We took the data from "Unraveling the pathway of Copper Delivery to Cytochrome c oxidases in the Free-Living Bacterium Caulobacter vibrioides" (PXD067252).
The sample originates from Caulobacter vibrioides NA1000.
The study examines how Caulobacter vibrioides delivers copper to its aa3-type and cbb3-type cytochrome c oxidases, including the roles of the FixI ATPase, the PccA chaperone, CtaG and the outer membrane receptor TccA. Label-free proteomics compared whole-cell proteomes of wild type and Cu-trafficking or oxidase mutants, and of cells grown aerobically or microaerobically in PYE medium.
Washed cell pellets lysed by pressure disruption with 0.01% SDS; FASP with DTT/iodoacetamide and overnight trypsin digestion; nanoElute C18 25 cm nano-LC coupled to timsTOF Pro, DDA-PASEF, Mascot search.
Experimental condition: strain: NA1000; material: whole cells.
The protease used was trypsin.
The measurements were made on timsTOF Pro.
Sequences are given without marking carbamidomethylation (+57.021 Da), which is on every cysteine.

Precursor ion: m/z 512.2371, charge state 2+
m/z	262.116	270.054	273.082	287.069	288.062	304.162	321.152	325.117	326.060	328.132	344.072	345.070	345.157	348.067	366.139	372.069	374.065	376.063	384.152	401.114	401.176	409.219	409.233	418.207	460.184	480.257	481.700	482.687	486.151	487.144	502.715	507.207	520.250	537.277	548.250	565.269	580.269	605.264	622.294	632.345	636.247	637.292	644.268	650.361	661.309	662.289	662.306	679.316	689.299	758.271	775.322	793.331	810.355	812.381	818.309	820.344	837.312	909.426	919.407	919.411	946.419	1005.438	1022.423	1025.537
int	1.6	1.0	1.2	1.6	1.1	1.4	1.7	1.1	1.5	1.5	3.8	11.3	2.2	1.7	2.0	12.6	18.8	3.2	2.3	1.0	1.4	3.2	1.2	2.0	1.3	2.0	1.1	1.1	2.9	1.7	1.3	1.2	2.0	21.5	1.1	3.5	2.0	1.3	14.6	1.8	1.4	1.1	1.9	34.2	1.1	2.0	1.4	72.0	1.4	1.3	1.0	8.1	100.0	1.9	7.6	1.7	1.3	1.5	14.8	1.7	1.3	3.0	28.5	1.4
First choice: NVMGGFNER
Probability: 99%
Molecular formula: C42H66N14O14S
Monoisotopic mass: 1022.4604 Da
Backbone bonds with an ion: 7 of 8
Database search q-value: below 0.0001
Protein: TonB-dependent receptor (CCNA_02048, A0A0H3C9P0)
Neutral mass: 1022.460 Da
Order not shown by the fragments: E8-R9
Assignments: y2 = 304.162, y3 = 418.207, y4 = 565.269, y5 = 622.294, y6 = 679.316, y7 = 810.355, y8 = 909.426, b3 = 345.157, y3-NH3 = 401.176, y4-NH3 = 548.250, y5-NH3 = 605.264, y6-H2O = 661.309, y6-NH3 = 662.289, y7-NH3 = 793.331, b3-NH3 = 328.132